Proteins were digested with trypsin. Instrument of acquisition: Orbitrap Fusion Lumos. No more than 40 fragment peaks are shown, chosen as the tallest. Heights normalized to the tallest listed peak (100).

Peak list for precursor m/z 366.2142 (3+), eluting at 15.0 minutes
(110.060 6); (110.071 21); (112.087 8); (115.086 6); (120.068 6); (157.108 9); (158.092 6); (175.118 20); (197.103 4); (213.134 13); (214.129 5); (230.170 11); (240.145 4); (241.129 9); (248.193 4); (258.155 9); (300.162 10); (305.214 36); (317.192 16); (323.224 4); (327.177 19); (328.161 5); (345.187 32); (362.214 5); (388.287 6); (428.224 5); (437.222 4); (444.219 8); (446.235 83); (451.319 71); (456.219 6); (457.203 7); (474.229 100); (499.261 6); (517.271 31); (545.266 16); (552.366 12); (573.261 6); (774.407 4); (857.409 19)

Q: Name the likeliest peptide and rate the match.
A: {"RTSEATK(tmtpro)": "99%"}

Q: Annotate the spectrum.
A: y1 (451.32), y2 (552.37), b2 (258.16), b3 (345.19), b4 (474.23), b5 (545.27), b2-H2O (240.15), b2-NH3 (241.13), b3-H2O (327.18), b3-NH3 (328.16), b4-H2O (456.22), b4-NH3 (457.20), a3 (317.19), a4 (446.24), a5 (517.27), immonium R-NH3 (112.09), tag ion (305.21)

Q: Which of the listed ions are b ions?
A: b2, b3, b4 and b5.

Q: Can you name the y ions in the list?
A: y1 and y2.